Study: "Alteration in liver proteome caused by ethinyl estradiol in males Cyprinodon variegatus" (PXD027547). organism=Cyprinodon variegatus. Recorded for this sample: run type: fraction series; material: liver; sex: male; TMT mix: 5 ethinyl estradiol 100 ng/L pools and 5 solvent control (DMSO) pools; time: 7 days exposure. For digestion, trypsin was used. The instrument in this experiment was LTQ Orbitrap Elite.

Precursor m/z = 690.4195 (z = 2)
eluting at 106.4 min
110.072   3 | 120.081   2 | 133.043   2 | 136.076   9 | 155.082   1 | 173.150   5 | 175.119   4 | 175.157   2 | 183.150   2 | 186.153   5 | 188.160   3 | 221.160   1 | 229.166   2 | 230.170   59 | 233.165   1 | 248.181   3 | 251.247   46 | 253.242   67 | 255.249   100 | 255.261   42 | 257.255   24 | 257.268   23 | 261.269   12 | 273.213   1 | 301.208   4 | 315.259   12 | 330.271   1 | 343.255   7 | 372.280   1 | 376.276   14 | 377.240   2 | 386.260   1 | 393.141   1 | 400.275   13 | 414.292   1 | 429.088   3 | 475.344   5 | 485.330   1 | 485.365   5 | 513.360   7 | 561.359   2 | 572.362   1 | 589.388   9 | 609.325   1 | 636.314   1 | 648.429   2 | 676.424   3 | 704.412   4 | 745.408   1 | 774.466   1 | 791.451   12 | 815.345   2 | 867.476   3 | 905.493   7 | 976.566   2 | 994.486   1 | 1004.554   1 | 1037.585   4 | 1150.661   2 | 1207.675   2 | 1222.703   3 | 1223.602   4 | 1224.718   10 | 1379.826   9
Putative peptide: [TMT6plex]-IGLYDNVK[TMT6plex] - firm, 99%
Mods: a TMT 6/10/11-plex tag on the N-terminus and a TMT 6/10/11-plex tag on K8; Matched intensity: 32%; Cleavages seen: 7 of 7; Species: Cyprinodon variegatus; Precursor neutral mass: 1378.824 Da
Annotation:
y1: 376.276
y2: 475.344
y3: 589.388
y4: 704.412
y5: 867.476
y7: 1037.585
b1: 343.255
b2: 400.275
b3: 513.360
b4: 676.424
b5: 791.451
b6: 905.493
b7: 1004.554
y3-NH3: 572.362
a1: 315.259
a2: 372.280
a3: 485.365
a4: 648.429
a7: 976.566
precursor: 1379.826
imm(Y): 136.076
cleaved tag: 230.170